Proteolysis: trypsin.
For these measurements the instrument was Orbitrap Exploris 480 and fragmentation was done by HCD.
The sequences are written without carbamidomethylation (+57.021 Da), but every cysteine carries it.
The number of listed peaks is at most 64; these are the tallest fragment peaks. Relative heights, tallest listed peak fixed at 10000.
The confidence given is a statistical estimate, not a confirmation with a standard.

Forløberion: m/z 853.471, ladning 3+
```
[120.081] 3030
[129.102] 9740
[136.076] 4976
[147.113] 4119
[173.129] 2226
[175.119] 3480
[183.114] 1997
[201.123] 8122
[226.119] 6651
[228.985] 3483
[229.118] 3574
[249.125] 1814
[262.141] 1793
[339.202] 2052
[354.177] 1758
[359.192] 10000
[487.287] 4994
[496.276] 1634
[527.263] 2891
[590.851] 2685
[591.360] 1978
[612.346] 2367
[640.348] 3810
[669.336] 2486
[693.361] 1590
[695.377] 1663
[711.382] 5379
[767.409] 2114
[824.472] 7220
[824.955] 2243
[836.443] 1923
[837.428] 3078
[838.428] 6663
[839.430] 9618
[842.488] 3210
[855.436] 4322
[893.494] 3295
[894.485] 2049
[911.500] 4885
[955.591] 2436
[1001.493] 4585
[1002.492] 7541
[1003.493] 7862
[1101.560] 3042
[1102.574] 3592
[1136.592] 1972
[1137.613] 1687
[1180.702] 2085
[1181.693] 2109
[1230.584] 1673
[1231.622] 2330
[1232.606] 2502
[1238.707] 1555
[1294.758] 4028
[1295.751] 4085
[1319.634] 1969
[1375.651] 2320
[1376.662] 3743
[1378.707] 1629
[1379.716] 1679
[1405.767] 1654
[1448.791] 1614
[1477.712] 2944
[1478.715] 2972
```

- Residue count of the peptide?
  Its length is 23 residues.

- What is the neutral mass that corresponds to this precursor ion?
  2557.391 Da, where the mass equals 3 times (m/z − 1.00728).

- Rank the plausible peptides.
  #1 EFLHLAISPQQGGPQLELVKPEK, confident

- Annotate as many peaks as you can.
  imm F = 120.081, y1-H2O = 129.102, y1 = 147.113, a2 = 249.125, PQL internal = 339.202, PQQ internal = 354.177, b4 = 527.263, y10²⁺ = 590.851, b5 = 640.348, b6-H2O = 693.361, b6 = 711.382, y14-NH3²⁺ = 767.409, b7 = 824.472, y7 = 842.488, b8-H2O = 893.494, b8 = 911.500, y8 = 955.591, b10 = 1136.592, y10 = 1180.702, y12 = 1294.758, y12+i = 1295.751, b13 = 1378.707, b13+i = 1379.716, y13-NH3 = 1405.767